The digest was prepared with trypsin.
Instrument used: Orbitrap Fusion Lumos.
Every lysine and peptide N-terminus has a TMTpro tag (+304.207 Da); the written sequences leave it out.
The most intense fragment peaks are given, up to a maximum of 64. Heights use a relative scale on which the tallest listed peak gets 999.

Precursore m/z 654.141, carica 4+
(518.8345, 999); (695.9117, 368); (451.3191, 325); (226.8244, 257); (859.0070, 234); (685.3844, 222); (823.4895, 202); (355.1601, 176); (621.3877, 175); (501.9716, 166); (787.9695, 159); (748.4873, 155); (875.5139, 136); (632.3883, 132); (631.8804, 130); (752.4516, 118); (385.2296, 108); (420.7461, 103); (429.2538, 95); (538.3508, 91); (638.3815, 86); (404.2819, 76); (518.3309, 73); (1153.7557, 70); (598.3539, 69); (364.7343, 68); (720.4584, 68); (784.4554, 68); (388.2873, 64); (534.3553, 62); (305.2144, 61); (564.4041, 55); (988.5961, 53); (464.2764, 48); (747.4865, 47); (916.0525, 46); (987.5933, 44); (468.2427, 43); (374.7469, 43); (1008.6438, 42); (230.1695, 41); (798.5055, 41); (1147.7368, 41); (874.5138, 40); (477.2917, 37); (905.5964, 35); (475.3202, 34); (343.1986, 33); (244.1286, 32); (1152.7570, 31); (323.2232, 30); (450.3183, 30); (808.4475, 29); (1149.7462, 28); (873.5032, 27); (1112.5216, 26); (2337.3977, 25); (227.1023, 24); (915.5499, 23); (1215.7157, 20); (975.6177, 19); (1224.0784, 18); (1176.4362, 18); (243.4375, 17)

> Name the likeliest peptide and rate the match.
GELKPEQLAAALVSM(ox)K
Probability correct: 99%

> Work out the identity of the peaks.
- 518.83: b4++
- 695.91: b7++
- 451.32: y1
- 859.01: b11++
- 685.38: y3
- 823.49: b10++
- 355.16: internal PEQ
- 621.39: y3-CH4SO
- 787.97: b9++
- 631.88: b6++
- 752.45: b8++
- 598.35: y2
- 720.46: y4-CH4SO
- 784.46: y4
- 534.36: y2-CH4SO
- 305.21: intact tag
- 916.05: b12++ M+1
- 468.24: internal PEQL
- 343.20: y3++
- 227.10: internal PE
- 915.55: b12++
Probably mixed in: VIQTELLNPLSK/3 at m/z 655.07, with y2 538.35, y4 748.49, b5 875.51, y6 975.62, b6 988.60, b8 1215.72